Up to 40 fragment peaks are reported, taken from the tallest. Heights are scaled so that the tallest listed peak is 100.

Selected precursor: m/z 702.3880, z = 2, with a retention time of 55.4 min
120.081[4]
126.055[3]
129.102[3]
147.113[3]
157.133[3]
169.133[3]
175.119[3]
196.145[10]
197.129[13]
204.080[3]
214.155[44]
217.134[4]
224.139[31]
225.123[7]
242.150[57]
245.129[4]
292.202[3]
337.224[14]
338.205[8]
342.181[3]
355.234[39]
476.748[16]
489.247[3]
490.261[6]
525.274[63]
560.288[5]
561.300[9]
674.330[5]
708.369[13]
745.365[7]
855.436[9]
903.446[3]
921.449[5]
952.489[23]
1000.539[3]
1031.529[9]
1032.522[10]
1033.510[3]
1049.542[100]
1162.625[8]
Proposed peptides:
#1 QLIPPFFANAGTK (99%)
Monoisotopic mass: 1402.7609 Da
Explained intensity: 89%
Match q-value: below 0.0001
Species: Frankia alni
Precursor neutral mass: 1402.761 Da
Stretches of unproven order: Q1-L2, N9-T12
Annotated peaks: imm(F) (120.081); y1-18 (129.102); y1 (147.113); a2 (214.155); int(PF-28) (217.134); b2-18 (224.139); b2-17 (225.123); b2 (242.150); int(PF) (245.129); b3-18 (337.224); b3-17 (338.205); int(PPF) (342.181); b3 (355.234); y9^2 (476.748); int(PPFF) (489.247); y5 (490.261); y10^2 (525.274); int(PPFFA) (560.288); y6 (561.300); int(PPFFAN) (674.330); y7 (708.369); y8 (855.436); y9 (952.489); y10-18 (1031.529); y10-17 (1032.522); y10 (1049.542); y11 (1162.625)

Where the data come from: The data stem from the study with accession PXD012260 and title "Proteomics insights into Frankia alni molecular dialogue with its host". The sample analysed here came from Frankia alni ACN14a. The sample: strain: ACN14a. Peptides were produced with trypsin as the protease. Data were collected on Q Exactive.